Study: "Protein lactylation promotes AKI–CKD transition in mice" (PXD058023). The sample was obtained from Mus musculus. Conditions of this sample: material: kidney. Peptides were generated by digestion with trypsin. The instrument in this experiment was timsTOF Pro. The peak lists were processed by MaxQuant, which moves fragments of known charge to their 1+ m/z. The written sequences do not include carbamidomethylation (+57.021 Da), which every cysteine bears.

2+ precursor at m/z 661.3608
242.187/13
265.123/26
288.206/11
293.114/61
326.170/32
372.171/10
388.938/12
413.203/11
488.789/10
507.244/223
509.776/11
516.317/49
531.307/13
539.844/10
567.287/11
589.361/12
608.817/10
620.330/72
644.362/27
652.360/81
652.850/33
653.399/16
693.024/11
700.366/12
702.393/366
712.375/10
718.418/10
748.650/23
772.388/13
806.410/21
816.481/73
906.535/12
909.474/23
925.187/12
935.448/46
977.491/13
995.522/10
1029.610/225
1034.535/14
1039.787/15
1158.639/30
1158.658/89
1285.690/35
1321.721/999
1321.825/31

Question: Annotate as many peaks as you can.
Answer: {"288.206": "y2 +LR", "516.317": "y4 +EV", "702.393": "y5 +W", "1029.610": "y7 +K[hydroxyisobutyryl]L", "1158.658": "y8 +E", "293.114": "b2 +YE", "507.244": "b3 +K[hydroxyisobutyryl]", "620.330": "b4 +L", "806.410": "b5 +W", "935.448": "b6 +E", "1034.535": "b7 +V", "265.123": "a2", "652.360": "precursor-H2O^2+", "652.850": "precursor-NH3^2+", "1321.721": "precursor"}

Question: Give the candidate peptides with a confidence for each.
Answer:
* YEK[hydroxyisobutyryl]LWEVLR, 90%

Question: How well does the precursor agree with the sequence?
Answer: The m/z calculates to 661.3612, so the error is -0.6 ppm.

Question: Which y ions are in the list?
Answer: y2, y4, y5, y7 and y8.

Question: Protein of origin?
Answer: Microtubule-actin cross-linking factor 1, isoforms 1/2/3/4 (Macf1, Q9QXZ0), residues 4408 to 4416.